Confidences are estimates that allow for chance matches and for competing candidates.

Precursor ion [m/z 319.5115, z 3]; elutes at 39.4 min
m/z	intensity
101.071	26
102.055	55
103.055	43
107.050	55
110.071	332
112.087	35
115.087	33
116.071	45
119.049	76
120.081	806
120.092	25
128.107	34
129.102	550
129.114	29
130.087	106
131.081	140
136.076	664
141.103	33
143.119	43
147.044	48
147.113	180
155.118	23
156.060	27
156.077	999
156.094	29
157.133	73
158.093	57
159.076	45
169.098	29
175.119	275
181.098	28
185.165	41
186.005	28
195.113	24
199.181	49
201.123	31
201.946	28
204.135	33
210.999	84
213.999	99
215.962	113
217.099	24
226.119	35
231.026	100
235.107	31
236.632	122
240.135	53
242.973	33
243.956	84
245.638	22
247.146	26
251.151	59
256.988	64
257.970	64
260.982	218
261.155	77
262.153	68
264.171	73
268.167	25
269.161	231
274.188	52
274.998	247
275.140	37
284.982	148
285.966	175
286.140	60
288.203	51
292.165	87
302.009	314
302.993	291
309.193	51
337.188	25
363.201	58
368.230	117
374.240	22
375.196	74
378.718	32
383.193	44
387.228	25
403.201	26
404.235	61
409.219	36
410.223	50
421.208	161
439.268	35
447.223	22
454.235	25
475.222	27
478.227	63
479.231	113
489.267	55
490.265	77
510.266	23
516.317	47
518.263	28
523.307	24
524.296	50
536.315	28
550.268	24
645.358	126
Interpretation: YKEPAVIH (99%)
Formula: C45H69N11O12 | Share of listed intensity explained: 31% | Backbone bonds with an ion: 6 of 7 | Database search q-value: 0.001 | Observed mass: 955.513 Da | Specificity: one end was not made by the enzyme
Fragment annotation:
156.077,y1
269.161,y2
368.230,y3
439.268,y4
536.315,y5
292.165,b2
421.208,b3
518.263,b4
251.151,y2-H2O
275.140,b2-NH3
403.201,b3-H2O
264.171,a2
490.265,a4
268.167,PAV internal
102.055,imm(E)
110.071,imm(H)
136.076,imm(Y)

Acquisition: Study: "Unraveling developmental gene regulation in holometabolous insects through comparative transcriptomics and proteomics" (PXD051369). The sample was sourced from Bombyx mori. Sample conditions: material: whole animal; time: egg, freshly laid (white); stage: egg. The digestion used trypsin. Fragment spectra were generated by HCD and measured on Orbitrap Exploris 480.